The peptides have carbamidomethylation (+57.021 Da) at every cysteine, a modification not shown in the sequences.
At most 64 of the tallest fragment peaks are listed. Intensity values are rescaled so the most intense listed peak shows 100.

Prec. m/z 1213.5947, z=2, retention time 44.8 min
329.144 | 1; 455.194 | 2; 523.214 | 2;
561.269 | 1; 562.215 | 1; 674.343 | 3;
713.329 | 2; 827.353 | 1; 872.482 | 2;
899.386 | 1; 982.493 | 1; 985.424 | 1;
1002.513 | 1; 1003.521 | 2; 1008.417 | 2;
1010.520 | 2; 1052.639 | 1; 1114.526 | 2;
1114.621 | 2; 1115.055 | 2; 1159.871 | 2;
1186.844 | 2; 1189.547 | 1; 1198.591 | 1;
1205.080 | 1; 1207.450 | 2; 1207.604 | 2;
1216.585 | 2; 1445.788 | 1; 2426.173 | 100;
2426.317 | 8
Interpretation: AQEQTPGDASAQQLEVVADLAER [probable, 90%]
Formula: C100H164N30O40
Calculated monoisotopic mass: 2425.1721 Da
Cleavages seen: 6 of 22
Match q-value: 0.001
Taxon: Caulobacter vibrioides
Residues the ladder does not order: A1-E3, Q4-D8, A9-S10, A11-Q13, L14-E15, A18-R23
Fragment annotation: 2426.173 is parent, 674.343 is y6, 872.482 is y8, 1114.621 is y10, 329.144 is b3, 1205.080 is parent-NH3 2+, 985.424 is b10, 827.353 is b8

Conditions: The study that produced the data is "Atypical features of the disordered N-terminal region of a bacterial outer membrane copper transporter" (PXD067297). In terms of species, the sample is from Caulobacter vibrioides NA1000. Recorded for this sample: strain: NA1000; medium: PYE. Digest: trypsin. Which instrument? timsTOF Pro.